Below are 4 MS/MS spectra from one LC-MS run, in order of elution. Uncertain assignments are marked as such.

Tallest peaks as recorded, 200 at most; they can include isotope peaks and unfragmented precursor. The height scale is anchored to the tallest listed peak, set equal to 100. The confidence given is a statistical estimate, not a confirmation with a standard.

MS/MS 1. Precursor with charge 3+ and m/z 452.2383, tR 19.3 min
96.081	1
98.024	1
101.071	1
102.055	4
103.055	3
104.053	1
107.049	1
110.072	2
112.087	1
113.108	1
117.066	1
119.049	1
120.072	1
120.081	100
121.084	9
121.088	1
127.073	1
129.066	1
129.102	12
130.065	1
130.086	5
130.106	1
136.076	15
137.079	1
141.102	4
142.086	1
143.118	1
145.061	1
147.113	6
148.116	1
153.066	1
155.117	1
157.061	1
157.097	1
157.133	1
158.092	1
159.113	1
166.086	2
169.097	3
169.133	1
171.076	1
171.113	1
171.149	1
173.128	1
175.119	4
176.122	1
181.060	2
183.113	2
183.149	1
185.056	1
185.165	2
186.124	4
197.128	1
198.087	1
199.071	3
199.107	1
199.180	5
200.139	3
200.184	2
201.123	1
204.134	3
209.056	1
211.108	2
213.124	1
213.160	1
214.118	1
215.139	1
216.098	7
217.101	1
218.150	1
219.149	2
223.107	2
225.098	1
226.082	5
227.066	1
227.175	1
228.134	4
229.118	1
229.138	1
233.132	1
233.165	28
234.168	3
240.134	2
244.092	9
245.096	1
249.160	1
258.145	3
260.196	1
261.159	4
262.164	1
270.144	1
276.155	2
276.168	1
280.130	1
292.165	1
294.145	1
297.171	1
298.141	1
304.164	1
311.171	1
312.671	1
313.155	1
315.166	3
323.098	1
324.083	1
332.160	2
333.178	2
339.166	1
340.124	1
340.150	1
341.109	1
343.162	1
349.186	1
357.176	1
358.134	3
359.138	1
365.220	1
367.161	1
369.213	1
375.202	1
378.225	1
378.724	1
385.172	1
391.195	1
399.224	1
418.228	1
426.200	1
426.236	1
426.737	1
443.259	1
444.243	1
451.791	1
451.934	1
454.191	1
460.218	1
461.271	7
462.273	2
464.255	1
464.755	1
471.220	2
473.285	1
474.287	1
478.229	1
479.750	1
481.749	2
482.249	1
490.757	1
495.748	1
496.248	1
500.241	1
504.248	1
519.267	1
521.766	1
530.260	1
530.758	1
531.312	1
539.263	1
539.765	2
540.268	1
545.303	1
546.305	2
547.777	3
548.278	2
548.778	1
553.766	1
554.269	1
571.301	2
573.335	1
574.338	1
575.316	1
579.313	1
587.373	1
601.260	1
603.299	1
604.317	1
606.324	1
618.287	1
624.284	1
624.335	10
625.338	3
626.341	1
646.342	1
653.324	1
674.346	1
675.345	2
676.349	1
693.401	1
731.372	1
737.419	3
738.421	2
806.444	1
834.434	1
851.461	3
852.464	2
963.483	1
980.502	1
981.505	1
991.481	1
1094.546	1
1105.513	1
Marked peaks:
immonium E: 102.055
immonium F: 120.081
immonium F M+1: 121.084
y1-H2O: 129.102
y1-NH3: 130.086
y1-H2O M+1: 130.106
immonium Y: 136.076
immonium Y M+1: 137.079
y1: 147.113
y1 M+1: 148.116
int LN-CO: 200.139
int NE-CO: 216.098
int NE-CO M+1: 217.101
int NE-H2O: 226.082
int LN: 228.134
int LN M+1: 229.138
a2: 233.165
a2 M+1: 234.168
int NE: 244.092
int NE M+1: 245.096
y2-H2O: 258.145
b2: 261.159
b2 M+1: 262.164
y2: 276.155
y4++: 312.671
int K[Carbamidomethyl]E: 315.166
int LNE-H2O: 339.166
int NEN-H2O: 340.124
int YK[Carbamidomethyl]: 349.186
int LNE: 357.176
int NEN: 358.134
int NEN M+1: 359.138
y5++: 369.213
b3: 375.202
int NLY: 391.195
y6++: 426.236
y6++ M+1: 426.737
y3-H2O: 443.259
y3-NH3: 444.243
int YK[Carbamidomethyl]E-H2O: 460.218
y3: 461.271
int LYK[Carbamidomethyl]: 462.273
int LNEN: 471.220
int YK[Carbamidomethyl]E: 478.229
y7-H2O++: 481.749
y7-H2O++ M+1: 482.249
y7++: 490.757
b4: 504.248
y8-NH3++: 539.263
y8++: 547.777
y8++ M+1: 548.278
y8++ M+2: 548.778
b5-NH3: 601.260
y9++: 604.317
y4-H2O: 606.324
b5: 618.287
y4: 624.335
y4 M+1: 625.338
y4 M+2: 626.341
b6: 731.372
y5: 737.419
y5 M+1: 738.421
y6-NH3: 834.434
y6: 851.461
y6 M+1: 852.464
y7-NH3: 963.483
y7: 980.502
y7 M+1: 981.505
y8: 1094.546
Candidate peptides: {"FLNENLYK[Carbamidomethyl]EK": "65%", "FLNENLYKE[Carbamidomethyl]K": "10%", "another sequence or form": "25%"}
The peaks do not settle the modification site.

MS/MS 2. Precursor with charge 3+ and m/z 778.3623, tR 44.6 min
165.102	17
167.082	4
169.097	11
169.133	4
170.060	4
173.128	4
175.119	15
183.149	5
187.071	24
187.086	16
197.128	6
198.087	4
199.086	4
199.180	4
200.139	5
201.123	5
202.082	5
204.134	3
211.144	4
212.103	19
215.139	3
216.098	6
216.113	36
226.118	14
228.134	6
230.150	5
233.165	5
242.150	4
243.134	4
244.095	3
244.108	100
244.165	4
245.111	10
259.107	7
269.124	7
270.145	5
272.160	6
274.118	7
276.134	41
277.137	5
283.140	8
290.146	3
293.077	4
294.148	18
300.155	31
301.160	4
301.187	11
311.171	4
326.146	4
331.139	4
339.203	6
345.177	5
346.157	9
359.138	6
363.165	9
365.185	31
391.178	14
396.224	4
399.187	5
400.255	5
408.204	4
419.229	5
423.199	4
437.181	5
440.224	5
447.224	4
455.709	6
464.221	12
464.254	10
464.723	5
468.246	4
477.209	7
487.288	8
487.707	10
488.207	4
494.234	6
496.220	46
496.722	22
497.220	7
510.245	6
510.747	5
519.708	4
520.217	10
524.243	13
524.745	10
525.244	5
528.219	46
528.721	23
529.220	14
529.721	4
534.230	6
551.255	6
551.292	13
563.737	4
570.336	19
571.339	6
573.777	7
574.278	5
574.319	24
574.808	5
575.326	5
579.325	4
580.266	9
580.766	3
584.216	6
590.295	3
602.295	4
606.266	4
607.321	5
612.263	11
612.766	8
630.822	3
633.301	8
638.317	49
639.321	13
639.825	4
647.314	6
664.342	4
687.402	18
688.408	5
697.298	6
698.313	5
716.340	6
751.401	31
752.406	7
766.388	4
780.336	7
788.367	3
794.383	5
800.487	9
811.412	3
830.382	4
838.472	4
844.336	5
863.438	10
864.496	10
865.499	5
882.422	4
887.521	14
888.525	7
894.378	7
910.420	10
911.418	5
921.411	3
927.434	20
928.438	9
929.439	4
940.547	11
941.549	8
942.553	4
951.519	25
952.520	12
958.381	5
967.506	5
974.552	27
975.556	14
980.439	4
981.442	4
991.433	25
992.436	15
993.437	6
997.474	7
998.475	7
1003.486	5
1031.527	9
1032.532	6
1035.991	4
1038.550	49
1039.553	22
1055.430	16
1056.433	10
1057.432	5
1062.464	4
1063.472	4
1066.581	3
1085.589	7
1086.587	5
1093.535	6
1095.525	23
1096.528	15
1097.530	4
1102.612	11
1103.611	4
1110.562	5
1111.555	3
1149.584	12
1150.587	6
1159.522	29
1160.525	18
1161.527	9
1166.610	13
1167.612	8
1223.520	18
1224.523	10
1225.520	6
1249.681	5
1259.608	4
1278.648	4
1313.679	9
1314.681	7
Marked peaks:
y1: 175.119
b2: 187.071
a3: 272.160
y2: 290.146
b3: 300.155
b3 M+1: 301.160
a4: 419.229
b4: 447.224
y8-CH4SO++: 496.220
y8-CH4SO++ M+1: 496.722
y8-CH4SO++ M+2: 497.220
y8-NH3++: 519.708
y8++: 528.219
y8++ M+1: 528.721
y8++ M+2: 529.220
y8++ M+3: 529.721
y9++: 563.737
y10-CH4SO++: 580.266
y10-CH4SO++ M+1: 580.766
y4: 584.216
y10++: 612.263
y10++ M+1: 612.766
y5: 697.298
b7-NH3: 698.313
y19+++: 716.340
y6-CH4SO: 780.336
y6: 844.336
y7-CH4SO: 894.378
y7: 958.381
b10-NH3: 980.439
b10-NH3 M+1: 981.442
y8-CH4SO: 991.433
y8-CH4SO M+1: 992.436
y8-CH4SO M+2: 993.437
b10: 997.474
b10 M+1: 998.475
y8: 1055.430
y8 M+1: 1056.433
y8 M+2: 1057.432
y9-CH4SO: 1062.464
y9-CH4SO M+1: 1063.472
b11-NH3: 1093.535
b11: 1110.562
y10-CH4SO: 1159.522
y10-CH4SO M+1: 1160.525
y10-CH4SO M+2: 1161.527
y10: 1223.520
y10 M+1: 1224.523
y10 M+2: 1225.520
b13: 1278.648
Candidate peptides: {"GELFGPNGPQLPAPNM[Oxidation]LM[Dioxidation]MDR": "20%", "GELFGPNGPQLPAPNM[Oxidation]LMM[Dioxidation]DR": "20%", "another sequence or form": "60%"}
The peaks do not settle the modification site.

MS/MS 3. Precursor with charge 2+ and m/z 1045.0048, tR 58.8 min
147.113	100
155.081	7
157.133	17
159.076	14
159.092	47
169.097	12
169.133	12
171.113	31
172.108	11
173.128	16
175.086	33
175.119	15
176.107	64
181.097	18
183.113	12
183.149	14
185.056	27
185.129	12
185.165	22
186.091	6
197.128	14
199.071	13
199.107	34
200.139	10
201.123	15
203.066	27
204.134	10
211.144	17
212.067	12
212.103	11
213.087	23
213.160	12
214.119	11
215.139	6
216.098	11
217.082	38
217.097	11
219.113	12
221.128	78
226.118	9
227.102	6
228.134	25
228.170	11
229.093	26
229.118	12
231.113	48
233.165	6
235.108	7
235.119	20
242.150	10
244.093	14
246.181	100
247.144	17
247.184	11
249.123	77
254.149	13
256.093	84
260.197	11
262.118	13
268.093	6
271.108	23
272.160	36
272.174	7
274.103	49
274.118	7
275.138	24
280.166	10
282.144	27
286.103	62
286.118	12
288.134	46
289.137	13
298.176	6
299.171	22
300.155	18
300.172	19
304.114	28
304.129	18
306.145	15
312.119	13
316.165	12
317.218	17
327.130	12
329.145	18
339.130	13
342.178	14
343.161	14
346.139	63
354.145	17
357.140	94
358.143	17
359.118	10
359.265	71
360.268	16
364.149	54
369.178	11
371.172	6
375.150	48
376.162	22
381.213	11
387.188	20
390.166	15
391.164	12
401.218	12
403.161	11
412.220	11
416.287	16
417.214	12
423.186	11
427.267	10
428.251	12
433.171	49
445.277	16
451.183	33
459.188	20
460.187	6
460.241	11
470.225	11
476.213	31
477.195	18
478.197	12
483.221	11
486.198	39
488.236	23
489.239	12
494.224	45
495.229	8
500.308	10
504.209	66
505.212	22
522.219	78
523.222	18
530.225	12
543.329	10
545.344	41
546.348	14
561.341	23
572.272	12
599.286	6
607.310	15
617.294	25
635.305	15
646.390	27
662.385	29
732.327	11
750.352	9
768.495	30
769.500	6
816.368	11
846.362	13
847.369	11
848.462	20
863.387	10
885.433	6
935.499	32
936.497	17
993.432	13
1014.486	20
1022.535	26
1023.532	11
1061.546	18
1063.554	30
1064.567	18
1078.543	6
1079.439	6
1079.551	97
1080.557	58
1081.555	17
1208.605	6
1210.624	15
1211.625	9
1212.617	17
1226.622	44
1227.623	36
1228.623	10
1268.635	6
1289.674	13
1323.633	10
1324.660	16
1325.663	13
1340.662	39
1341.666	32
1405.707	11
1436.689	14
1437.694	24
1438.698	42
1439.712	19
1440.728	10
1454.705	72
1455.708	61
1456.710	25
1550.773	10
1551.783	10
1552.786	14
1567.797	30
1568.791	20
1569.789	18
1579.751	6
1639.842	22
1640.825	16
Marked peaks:
y1: 147.113
int AI-CO: 157.133
int SA: 159.076
immonium W: 159.092
int DS-H2O: 185.056
int AI: 185.129
int LV-CO: 185.165
int TD-H2O: 199.071
int IN-CO: 200.139
int DS: 203.066
int LV: 213.160
int TD: 217.082
a2: 221.128
int IN: 228.134
y2-H2O: 228.170
int NN: 229.093
b2-H2O: 231.113
y2: 246.181
y2 M+1: 247.184
b2: 249.123
int SAI-H2O: 254.149
int DSA-H2O: 256.093
int NF: 262.118
int SAI: 272.160
int WL-CO: 272.174
int DSA: 274.103
int TDS-H2O: 286.103
int W[Oxidation]T-H2O: 286.118
int TW: 288.134
int TW M+1: 289.137
int AIN: 299.171
int WL: 300.172
int TDS: 304.114
int W[Oxidation]T: 304.129
int INN: 342.178
b3-H2O: 346.139
y3: 359.265
y3 M+1: 360.268
b3: 364.149
int TDSA: 375.150
int NNF: 376.162
int DSAI: 387.188
int SW[Oxidation]T: 391.164
int TWL: 401.218
a4: 423.186
b4-H2O: 433.171
b4: 451.183
int SSW[Oxidation]T: 478.197
a5: 494.224
a5 M+1: 495.229
b5-H2O: 504.209
b5-H2O M+1: 505.212
b5: 522.219
b5 M+1: 523.222
y4: 545.344
y4 M+1: 546.348
a6: 607.310
b6-H2O: 617.294
b6: 635.305
y5: 646.390
b8-NH3: 846.362
b8-NH3 M+1: 847.369
y6: 848.462
b8: 863.387
y7: 935.499
y7 M+1: 936.497
b9-NH3: 993.432
y8: 1022.535
y8 M+1: 1023.532
y9-H2O: 1061.546
y9: 1079.551
y9 M+1: 1080.557
y9 M+2: 1081.555
y10-H2O: 1208.605
y10: 1226.622
y10 M+1: 1227.623
y10 M+2: 1228.623
y11-NH3: 1323.633
y11: 1340.662
y11 M+1: 1341.666
y12-H2O: 1436.689
y12: 1454.705
y12 M+1: 1455.708
y12 M+2: 1456.710
y13-NH3: 1550.773
y13-NH3 M+1: 1551.783
y13-NH3 M+2: 1552.786
y13: 1567.797
y13 M+1: 1568.791
y13 M+2: 1569.789
Candidate peptides: {"FTDSAINNFGSSW[Oxidation]TWLVK": "50%", "FTDSAINNFGSSWTW[Oxidation]LVK": "20%", "another sequence or form": "30%"}
The peaks do not settle the modification site.

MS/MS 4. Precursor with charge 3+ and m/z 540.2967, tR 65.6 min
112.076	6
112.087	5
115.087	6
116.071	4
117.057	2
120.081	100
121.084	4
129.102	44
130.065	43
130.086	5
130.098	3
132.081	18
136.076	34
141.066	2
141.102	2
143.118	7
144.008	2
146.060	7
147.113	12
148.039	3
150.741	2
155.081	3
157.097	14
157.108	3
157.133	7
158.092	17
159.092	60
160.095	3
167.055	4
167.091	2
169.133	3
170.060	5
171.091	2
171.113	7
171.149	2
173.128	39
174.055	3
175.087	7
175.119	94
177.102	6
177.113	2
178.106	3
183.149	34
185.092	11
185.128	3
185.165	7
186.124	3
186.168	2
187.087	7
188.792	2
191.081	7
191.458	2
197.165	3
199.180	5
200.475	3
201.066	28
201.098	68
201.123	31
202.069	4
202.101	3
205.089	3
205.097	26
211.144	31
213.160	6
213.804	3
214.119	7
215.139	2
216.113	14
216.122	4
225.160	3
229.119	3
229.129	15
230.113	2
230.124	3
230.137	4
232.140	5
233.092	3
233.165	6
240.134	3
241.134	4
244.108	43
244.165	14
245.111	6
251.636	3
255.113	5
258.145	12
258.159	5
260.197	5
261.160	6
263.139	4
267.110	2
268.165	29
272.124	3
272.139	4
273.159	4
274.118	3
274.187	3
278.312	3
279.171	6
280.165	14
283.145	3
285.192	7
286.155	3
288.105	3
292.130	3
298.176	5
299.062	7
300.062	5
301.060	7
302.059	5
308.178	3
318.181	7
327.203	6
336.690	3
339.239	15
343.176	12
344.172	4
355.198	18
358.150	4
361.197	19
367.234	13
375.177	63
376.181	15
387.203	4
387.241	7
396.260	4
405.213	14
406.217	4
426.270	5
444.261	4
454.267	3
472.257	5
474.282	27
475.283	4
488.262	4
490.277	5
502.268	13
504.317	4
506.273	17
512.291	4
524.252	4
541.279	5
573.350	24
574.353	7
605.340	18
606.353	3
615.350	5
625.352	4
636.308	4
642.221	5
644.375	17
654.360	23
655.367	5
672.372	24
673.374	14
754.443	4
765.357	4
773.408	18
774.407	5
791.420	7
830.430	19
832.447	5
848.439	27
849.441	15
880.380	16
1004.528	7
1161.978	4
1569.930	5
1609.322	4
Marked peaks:
immonium R-NH3: 112.087
immonium F: 120.081
immonium F M+1: 121.084
y1-H2O: 157.108
y1-NH3: 158.092
immonium W: 159.092
immonium W M+1: 160.095
y1: 175.119
a2: 177.102
b2-H2O: 187.087
b2: 205.097
int GVG: 214.119
y3-NH3++: 229.129
int GLS-H2O: 240.134
int GLS: 258.145
int PLG: 268.165
int LSP-H2O: 280.165
int LSP: 298.176
b3: 318.181
int LGVG: 327.203
y2-NH3: 344.172
int GLSP: 355.198
y2: 361.197
int PLGV: 367.234
b4-H2O: 387.203
b4: 405.213
b4 M+1: 406.217
y3: 474.282
y3 M+1: 475.283
b5: 502.268
y4: 573.350
y4 M+1: 574.353
b6: 615.350
a7: 644.375
b7-H2O: 654.360
b7-H2O M+1: 655.367
b7: 672.372
b7 M+1: 673.374
y5: 791.420
y6: 848.439
y6 M+1: 849.441
y8: 1004.528
Candidate peptides: {"FGLSPLGVGW[Dioxidation]VIWR": "85%", "another sequence or form": "15%"}
Calculated monoisotopic mass: 1617.8667 Da; Mass error: +0.9 ppm; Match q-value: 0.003; Protein match: Glutamate decarboxylase (gadB, B6EJL8)

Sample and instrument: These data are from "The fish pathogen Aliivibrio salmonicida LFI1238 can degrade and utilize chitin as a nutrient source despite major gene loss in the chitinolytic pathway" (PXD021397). Source organism: Aliivibrio salmonicida LFI1238. Conditions of this sample: strain: LFI1238; medium: minimal medium with 1% beta-chitin as sole carbon source; time: mid-exponential phase. The digest was prepared with trypsin. The spectra come from Q Exactive, and fragmentation was by HCD.